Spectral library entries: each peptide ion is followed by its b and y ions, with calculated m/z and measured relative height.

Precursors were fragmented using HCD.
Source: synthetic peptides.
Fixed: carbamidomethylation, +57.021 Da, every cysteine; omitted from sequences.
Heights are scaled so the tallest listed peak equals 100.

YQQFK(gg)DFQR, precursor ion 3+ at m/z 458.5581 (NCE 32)
175.1190 20.00 y1
225.6266 1.00 y3++
292.1292 30.00 b2
303.1775 20.00 y2
404.2090 7.00 y5++
420.1878 15.00 b3
450.2459 58.01 y3
477.7432 6.00 y6++
565.2729 100.00 y4
567.2562 8.00 b4
807.4108 11.00 y5
954.4792 7.00 y6

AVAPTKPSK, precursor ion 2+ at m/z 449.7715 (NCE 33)
147.1128 18.99 y1
171.1128 100.00 b2
230.1499 12.00 y4++
234.1448 5.00 y2
242.1499 13.00 b3
329.2001 64.01 y6++
331.1976 54.00 y3
364.7187 32.01 y7++
459.2926 12.00 y4
560.3402 22.00 y5
657.3930 79.98 y6
728.4301 58.98 y7

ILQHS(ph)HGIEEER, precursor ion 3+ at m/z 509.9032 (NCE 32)
175.1190 56.01 y1
227.1754 33.01 b2
304.1616 77.00 y2
355.2340 5.00 b3
398.6787 6.00 b6++
427.1895 28.00 b7++
433.2041 32.01 y3
435.2092 18.99 y7++
483.7315 4.00 b8++
562.2467 100.00 y4
587.2379 31.01 y9++
675.3308 35.01 y5
707.8092 56.01 y11++
732.3522 97.02 y6
853.3716 9.00 b7
869.4112 56.98 y7
1036.4095 7.00 y8

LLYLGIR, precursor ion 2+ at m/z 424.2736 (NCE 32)
175.1190 8.00 y1
227.1754 16.00 b2
345.2245 20.00 y3
390.2387 2.00 b3
458.3085 25.00 y4
621.3719 100.00 y5
734.4559 20.00 y6

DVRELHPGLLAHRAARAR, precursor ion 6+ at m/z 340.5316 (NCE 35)
175.1190 14.00 y1
215.1026 1.00 b2
234.1490 2.00 y6+++
237.1508 1.00 y4++
246.1561 6.00 y2
272.6693 8.00 y5++
279.8353 23.00 y7+++
303.5144 100.00 y8+++
341.2090 58.98 y9+++
350.7199 2.00 y6++
375.6983 3.00 b6++
378.9037 14.00 y10+++
397.9109 62.99 y11+++
419.2494 6.00 y7++
430.2618 26.00 y12+++
452.7354 3.00 b8++
454.7679 14.00 y8++
500.2463 3.00 b4
511.3099 13.00 y9++
544.3314 2.00 y5
567.8520 4.00 y10++
596.3627 15.00 y11++
613.3304 3.00 b5
750.3893 2.00 b6

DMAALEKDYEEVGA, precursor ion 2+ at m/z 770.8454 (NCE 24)
147.0764 28.00 y2
246.1448 45.00 y3
247.0747 27.00 b2
318.1118 40.99 b3
375.1874 8.00 y4
389.1489 42.99 b4
502.2330 25.00 b5
504.2300 4.00 y5
519.2341 2.00 b9++
583.7554 30.00 b10++
631.2756 17.00 b6
648.2767 100.00 b11++
697.8109 17.00 b12++
726.3216 11.00 b13++
759.3705 3.00 b7
874.3975 7.00 b8
910.4153 7.00 y8
1037.4608 15.00 b9
1039.4579 14.00 y9
1152.5419 14.00 y10
1166.5034 30.00 b10
1223.5790 7.00 y11
1294.6161 4.00 y12
1295.5460 87.99 b11
1394.6144 5.00 b12

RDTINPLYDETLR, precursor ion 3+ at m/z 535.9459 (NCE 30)
175.1190 8.00 y1
243.6372 3.00 b4++
300.6586 9.00 b5++
349.1850 7.00 b6++
373.1830 6.00 b3
389.2507 4.00 y3
486.2671 9.00 b4
503.7638 5.00 y8++
518.2933 14.00 y4
600.3100 100.00 b5
633.3203 25.00 y5
796.3835 72.02 y6
810.4468 12.00 b7
909.4677 5.00 y7
973.5101 2.00 b8
1006.5204 4.00 y8

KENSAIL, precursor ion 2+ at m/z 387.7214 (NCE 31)
132.1019 100.00 y1
245.1860 9.00 y2
258.1448 13.00 b2
372.1878 9.00 b3
459.2198 29.00 b4
530.2569 66.99 b5
643.3409 20.00 b6

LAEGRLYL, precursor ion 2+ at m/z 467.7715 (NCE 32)
132.1019 10.00 y1
185.1284 24.00 b2
295.1652 4.00 y2
402.2242 1.00 b7++
527.2936 7.00 b5
564.3504 1.00 y4
621.3719 36.01 y5
640.3777 5.00 b6
750.4145 100.00 y6
803.4410 7.00 b7
821.4516 81.98 y7

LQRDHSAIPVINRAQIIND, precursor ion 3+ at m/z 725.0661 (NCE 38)
134.0448 11.00 y1
242.1499 6.00 b2
248.0877 38.99 y2
325.6721 38.99 b5++
361.1718 6.00 y3
369.1881 100.00 b6++
398.2510 7.00 b3
404.7067 98.00 b7++
461.2487 23.00 b8++
509.7751 6.00 b9++
513.2780 33.01 b4
559.3093 3.00 b10++
650.3369 15.00 b5
737.3689 9.00 b6
750.9233 13.00 b13++
762.4307 10.00 y14++
786.4419 7.00 b14++
808.4060 54.98 b7
829.4526 3.00 y7
850.4712 45.00 b15++
907.0132 20.00 b16++
921.4901 52.98 b8
943.4955 14.00 y8
963.5552 4.00 b17++
1056.5796 23.00 y9
1117.6113 3.00 b10
1155.6481 10.00 y10
1252.7008 71.00 y11

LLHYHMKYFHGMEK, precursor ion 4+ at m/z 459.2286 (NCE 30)
147.1128 35.01 y1
227.1754 15.00 b2
276.1554 11.00 y2
332.6819 5.00 b5++
364.2343 15.00 b3
374.6760 5.00 y6++
407.1959 3.00 y3
436.5390 11.00 y10+++
456.2076 6.00 y7++
464.2173 48.00 y4
476.5729 3.00 b11+++
490.8934 11.00 y11+++
520.2551 12.00 y8++
536.5797 100.00 y12+++
574.2744 35.01 y13+++
585.7754 16.00 y9++
601.2762 36.01 y5
654.3048 24.00 y10++
664.3566 5.00 b5
735.8365 34.01 y11++
748.3447 25.00 y6
844.3972 3.00 b13++
911.4080 31.01 y7
1039.5029 6.00 y8
1170.5435 6.00 y9

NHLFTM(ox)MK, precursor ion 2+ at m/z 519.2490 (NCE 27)
147.1128 13.00 y1
252.1091 100.00 b2
278.1533 9.00 y2
365.1932 31.01 b3
425.1887 5.00 y3
462.2275 43.99 y7++
512.2616 6.00 b4
526.2364 14.00 y4
613.3093 3.00 b5
673.3048 62.01 y5
760.3447 8.00 b6
786.3889 83.01 y6
891.3851 3.00 b7